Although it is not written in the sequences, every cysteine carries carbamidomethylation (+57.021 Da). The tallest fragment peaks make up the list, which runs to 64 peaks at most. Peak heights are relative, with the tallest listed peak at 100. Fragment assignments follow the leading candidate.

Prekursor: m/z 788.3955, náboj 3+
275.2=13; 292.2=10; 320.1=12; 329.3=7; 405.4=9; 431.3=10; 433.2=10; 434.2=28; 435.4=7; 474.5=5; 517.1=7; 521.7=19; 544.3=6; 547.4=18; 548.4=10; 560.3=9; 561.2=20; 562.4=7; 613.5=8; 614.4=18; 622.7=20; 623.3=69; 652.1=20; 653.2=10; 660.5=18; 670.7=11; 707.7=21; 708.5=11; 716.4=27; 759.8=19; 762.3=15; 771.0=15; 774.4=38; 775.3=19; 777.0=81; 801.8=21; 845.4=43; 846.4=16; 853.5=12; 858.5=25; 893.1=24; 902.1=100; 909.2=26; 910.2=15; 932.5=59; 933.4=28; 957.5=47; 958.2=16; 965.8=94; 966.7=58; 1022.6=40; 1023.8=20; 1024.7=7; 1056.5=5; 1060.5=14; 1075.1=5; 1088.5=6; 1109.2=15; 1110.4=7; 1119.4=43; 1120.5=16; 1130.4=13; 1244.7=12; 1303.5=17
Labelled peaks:
| m/z | ion |
|---|---|
| 329.3 | y3-18 |
| 474.5 | b4 |
| 517.1 | b10^2+ |
| 560.3 | b11^2+ |
| 614.4 | y6 |
| 623.3 | y12^2+ |
| 660.5 | b6 |
| 759.8 | y15^2+ |
| 1109.2 | b22^2+ |
| 1119.4 | b11 |
| 1120.5 | b11 isotope |
| 1244.7 | y12 |
Plausible peptides:
* VFARN[Deamidated]AADSVSEPSESTGPITVK 50%
Observed mass: 2362.165 Da

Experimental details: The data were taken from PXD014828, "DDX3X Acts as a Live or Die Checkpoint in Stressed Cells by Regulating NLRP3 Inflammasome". The material is from Mus musculus. The sample: material: bone marrow-derived macrophages; extract: antibody immunoprecipitate, in-gel trypsin/LysC digest. Enzyme used for proteolysis: trypsin. Acquisition instrument: Q Exactive. Fragments were measured at unit resolution, so match them within 0.5 m/z.